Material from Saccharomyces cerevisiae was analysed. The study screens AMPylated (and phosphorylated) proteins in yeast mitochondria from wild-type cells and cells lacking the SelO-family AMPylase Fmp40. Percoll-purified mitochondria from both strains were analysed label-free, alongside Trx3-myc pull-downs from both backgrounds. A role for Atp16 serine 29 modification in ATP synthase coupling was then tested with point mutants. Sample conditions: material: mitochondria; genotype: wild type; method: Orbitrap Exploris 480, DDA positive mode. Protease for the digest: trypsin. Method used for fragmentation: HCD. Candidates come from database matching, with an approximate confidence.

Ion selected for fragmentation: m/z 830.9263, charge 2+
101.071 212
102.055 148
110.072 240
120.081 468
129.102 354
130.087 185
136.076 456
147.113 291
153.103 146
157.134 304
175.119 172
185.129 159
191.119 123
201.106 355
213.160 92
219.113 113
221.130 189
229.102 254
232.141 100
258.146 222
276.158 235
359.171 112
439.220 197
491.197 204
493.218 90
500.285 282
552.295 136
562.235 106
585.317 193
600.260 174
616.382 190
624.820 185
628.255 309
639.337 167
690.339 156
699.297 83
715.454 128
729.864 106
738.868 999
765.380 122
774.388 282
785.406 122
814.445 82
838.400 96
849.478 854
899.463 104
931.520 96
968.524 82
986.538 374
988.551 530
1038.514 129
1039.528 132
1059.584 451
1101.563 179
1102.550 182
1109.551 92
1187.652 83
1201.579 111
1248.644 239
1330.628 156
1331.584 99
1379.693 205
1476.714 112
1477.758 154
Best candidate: IAPMFDHPLSLYEK
Assignment confidence: 99%
Also possible: none
Calculated monoisotopic mass: 1659.8331 Da; Mass error: +3.0 ppm; Matched intensity: 61%; Measured neutral mass: 1659.838 Da
Peak assignments:
102.055  immonium E
110.072  immonium H
120.081  immonium F
129.102  y1-H2O
130.087  y1-NH3
136.076  immonium Y
147.113  y1
157.134  a2
185.129  b2
201.106  internal-PM-CO
229.102  internal-PM
258.146  y2-H2O
276.158  y2
439.220  y3
491.197  internal-PMFD
624.820  y10 2+
628.255  internal-PMFDH
639.337  y5
690.339  y11 2+
729.864  y12-H2O 2+
738.868  y12 2+
765.380  y13-H2O 2+
774.388  y13 2+
849.478  y7
968.524  y8-H2O
986.538  y8
1101.563  y9
1109.551  b10
1248.644  y10
1476.714  y12